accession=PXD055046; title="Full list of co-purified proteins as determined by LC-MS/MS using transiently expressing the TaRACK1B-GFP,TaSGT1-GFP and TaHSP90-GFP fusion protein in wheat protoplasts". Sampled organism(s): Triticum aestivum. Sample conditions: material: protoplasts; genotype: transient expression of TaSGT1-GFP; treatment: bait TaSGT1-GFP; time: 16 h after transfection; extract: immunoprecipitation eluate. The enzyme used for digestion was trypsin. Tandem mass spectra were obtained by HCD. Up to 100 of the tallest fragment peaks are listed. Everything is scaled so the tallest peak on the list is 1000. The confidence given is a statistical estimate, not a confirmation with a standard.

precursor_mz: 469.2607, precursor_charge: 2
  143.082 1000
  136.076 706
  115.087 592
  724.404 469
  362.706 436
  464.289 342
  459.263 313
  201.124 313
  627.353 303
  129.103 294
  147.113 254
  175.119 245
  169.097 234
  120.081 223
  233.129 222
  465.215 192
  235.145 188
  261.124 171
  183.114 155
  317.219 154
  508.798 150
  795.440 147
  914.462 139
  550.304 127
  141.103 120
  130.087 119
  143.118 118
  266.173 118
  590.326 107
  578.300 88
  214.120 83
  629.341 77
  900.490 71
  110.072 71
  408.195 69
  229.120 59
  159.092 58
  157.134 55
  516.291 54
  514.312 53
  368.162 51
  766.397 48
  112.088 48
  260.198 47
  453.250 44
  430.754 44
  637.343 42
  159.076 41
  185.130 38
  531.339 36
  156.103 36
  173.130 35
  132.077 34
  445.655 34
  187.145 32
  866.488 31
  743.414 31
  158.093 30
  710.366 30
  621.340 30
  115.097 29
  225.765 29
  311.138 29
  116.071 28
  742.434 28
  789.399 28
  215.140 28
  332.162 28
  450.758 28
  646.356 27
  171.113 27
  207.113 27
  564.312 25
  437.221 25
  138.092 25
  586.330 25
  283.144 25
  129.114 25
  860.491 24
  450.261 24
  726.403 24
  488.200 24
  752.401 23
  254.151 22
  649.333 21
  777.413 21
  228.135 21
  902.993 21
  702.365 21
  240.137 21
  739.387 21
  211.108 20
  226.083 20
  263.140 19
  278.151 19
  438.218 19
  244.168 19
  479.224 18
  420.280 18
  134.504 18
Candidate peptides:
  AAAPYFGIK (confidence 0.99)
Chemical formula: C46H68N10O11
Precursor mass error: -0.1 ppm
Matched intensity: 63%
Bond coverage: 7 of 8
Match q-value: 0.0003
Precursor neutral mass: 936.507 Da
Residues whose order the peaks leave open: none
Interpreted peaks: a2 115.087, F immonium 120.081, y1-H2O 129.103, y1-NH3 130.087, Y immonium 136.076, AP-CO internal 141.103, b2 143.082, GI-CO internal 143.118, y1 147.113, AP internal 169.097, GI internal 171.113, b3 214.120, PY-CO internal 233.129, AAP internal 240.137, y2 260.198, PY internal 261.124, YF-CO internal 283.144, YF internal 311.138, y3 317.219, APY internal 332.162, y6++ 362.706, YFG internal 368.162, PYF internal 408.195, y4 464.289, PYFG internal 465.215, PYFGI internal 578.300, y5 627.353, y6 724.404, y7 795.440